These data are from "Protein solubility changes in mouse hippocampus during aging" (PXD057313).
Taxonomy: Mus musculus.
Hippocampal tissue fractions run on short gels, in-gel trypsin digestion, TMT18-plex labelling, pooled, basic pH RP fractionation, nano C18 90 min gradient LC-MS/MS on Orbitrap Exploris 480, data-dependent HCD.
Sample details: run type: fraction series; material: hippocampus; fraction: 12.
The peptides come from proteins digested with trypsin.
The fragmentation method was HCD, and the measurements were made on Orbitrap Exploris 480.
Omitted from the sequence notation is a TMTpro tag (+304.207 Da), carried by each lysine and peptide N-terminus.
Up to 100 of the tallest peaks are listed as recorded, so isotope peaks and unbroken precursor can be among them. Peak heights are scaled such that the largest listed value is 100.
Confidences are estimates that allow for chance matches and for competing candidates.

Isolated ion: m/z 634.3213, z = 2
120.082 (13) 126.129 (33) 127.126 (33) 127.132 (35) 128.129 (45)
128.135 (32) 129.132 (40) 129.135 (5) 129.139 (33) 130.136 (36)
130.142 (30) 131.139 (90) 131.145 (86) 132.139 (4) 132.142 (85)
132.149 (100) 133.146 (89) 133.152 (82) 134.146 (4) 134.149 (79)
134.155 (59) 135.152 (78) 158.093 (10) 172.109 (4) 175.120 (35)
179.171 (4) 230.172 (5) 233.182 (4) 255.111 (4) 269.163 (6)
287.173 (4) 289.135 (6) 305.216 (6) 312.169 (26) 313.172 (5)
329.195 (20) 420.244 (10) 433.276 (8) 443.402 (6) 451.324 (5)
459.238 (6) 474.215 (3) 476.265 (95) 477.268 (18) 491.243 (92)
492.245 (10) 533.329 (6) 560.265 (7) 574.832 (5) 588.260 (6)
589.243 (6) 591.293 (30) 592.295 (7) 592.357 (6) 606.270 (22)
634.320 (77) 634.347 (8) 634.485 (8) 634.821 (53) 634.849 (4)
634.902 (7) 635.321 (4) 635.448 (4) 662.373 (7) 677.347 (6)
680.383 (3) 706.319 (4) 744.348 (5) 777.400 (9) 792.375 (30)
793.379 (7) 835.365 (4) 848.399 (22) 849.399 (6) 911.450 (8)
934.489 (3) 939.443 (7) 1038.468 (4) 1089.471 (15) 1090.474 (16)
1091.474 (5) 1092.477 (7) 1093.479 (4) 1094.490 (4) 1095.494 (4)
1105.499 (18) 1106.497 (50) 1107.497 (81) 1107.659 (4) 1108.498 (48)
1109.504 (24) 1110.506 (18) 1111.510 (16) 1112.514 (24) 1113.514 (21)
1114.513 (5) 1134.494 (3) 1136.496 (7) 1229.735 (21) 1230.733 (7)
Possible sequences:
1. QEDDFPGR (almost certain)
Formula: C48[13C]7H83N13[15N]2O19
Calculated monoisotopic mass: 1266.6165 Da
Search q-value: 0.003
Protein match: Myelin transcription factor 1-like protein (Myt1l, P97500)
Organism: Mus musculus
Observed mass: 1266.628 Da
Residues the ladder does not order: P6-G7
Fragment ions:
m/z 120.082: imm(F)
m/z 126.129: reporter
m/z 127.126: reporter
m/z 127.132: reporter
m/z 128.129: reporter
m/z 128.135: reporter
m/z 129.132: reporter
m/z 129.135: reporter
m/z 129.139: reporter
m/z 130.136: reporter
m/z 130.142: reporter
m/z 131.139: reporter
m/z 131.145: reporter
m/z 132.139: reporter
m/z 132.142: reporter
m/z 132.149: reporter
m/z 133.146: reporter
m/z 133.152: reporter
m/z 134.146: reporter
m/z 134.149: reporter
m/z 134.155: reporter
m/z 135.152: reporter
m/z 158.093: y1-NH3
m/z 175.120: y1
m/z 305.216: tag ion
m/z 312.169: y3-NH3
m/z 313.172: y3-NH3+i
m/z 329.195: y3
m/z 433.276: b1
m/z 459.238: y4-NH3
m/z 476.265: y4
m/z 477.268: y4+i
m/z 591.293: y5
m/z 592.295: y5+i
m/z 634.320: parent^2
m/z 634.821: parent^2+i
m/z 635.321: parent^2+2i
m/z 677.347: b3
m/z 706.319: y6
m/z 792.375: b4
m/z 793.379: b4+i
m/z 835.365: y7
m/z 911.450: a5
m/z 939.443: b5